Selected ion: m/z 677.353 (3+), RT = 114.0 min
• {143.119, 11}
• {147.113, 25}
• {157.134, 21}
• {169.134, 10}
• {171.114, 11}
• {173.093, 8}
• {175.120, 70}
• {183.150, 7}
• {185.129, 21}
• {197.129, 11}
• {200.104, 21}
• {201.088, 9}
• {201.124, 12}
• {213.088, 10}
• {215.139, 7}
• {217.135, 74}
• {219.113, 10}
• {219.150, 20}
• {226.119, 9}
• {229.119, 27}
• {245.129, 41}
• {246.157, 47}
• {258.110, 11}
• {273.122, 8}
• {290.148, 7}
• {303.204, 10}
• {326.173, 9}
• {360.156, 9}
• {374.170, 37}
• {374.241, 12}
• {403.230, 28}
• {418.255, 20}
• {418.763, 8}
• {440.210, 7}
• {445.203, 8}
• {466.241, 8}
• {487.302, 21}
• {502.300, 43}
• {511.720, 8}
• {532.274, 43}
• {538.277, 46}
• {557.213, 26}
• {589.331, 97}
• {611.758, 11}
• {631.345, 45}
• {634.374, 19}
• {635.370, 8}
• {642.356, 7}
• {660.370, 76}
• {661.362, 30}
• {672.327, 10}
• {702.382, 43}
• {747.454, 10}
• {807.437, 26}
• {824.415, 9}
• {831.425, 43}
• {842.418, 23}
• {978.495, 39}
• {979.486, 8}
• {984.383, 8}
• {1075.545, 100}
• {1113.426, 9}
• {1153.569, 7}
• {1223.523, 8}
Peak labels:
175.120,y(1)
290.148,y(2)
403.230,y(3)
532.274,y(4)
631.345,y(5)
702.382,y(6)
831.425,y(7)
978.495,y(8)
1075.545,y(9)
538.277,y(9)++
185.129,b(2)
672.327,b(7)
273.122,y(2)-NH3
824.415,b(9)-H2O
157.134,a(2)
374.170,int. PFE
Ranking: {"LADTAAELGLPFEAVELDR": "99%"}
Mods: none | Explained intensity: 38% | Observed mass: 2029.037 Da

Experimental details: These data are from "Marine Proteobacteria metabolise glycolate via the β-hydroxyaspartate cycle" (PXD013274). Organism: Paracoccus denitrificans PD1222. The sample: strain: PD1222; material: cells; time: mid-exponential phase; extract: SDS lysate, tryptic peptides (SP3). The sample was digested using trypsin. Instrument of acquisition: Q Exactive.